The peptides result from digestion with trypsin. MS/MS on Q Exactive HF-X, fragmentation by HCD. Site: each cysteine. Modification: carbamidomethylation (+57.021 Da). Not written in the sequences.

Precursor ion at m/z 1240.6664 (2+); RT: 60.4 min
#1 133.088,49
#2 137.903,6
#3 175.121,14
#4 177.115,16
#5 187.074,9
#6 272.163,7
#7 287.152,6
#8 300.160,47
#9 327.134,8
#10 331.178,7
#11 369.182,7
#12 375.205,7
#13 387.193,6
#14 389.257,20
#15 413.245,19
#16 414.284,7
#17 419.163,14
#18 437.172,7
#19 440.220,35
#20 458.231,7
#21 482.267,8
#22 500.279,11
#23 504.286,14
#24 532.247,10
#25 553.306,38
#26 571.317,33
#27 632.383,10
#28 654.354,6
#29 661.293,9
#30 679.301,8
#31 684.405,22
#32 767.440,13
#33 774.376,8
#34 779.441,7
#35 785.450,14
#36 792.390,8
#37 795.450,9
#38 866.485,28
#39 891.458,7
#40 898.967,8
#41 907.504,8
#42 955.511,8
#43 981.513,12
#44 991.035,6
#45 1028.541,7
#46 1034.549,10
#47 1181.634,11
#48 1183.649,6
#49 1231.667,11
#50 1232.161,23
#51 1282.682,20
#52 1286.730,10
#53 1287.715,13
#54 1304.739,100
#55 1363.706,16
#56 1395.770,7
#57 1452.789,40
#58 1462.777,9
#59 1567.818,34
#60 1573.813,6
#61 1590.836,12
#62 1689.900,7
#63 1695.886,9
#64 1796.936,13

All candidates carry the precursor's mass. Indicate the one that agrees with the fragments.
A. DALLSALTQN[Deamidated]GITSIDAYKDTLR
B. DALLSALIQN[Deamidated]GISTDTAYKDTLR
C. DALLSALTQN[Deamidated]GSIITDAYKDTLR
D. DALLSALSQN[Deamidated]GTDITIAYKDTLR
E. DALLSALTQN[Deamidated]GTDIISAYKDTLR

DALLSALTQN[Deamidated]GITSIDAYKDTLR, choice A. How many b and y ions does each candidate match? 26 for A, 17 for B, 24 for C, 17 for D and 23 for E.

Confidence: 0.99
Labelled peaks: 300.160 is b(3); 1452.789 is y(13); 553.306 is b(6)-H2O; 1567.818 is y(14); 571.317 is b(6); 866.485 is y(7); 1232.161 is p-NH3(2+); 684.405 is b(7); 1282.682 is y(11); 389.257 is y(3); 413.245 is b(4); 785.450 is b(8); 175.121 is y(1); 504.286 is y(4); 767.440 is b(8)-H2O; 1796.936 is y(16); 981.513 is y(8); 1231.667 is p-H2O(2+); 1181.634 is y(10); 500.279 is b(5); 632.383 is y(5); 1034.549 is y(19)(2+); 1695.886 is y(15); 795.450 is y(6); 187.074 is b(2); 898.967 is y(16)(2+); 482.267 is b(5)-H2O; 955.511 is y(17)(2+); 272.163 is a(3); 458.231 is LTQN[Deamidated] internal; 1028.541 is b(10); 1395.770 is y(12); 387.193 is N[Deamidated]GIT internal; 991.035 is y(18)(2+)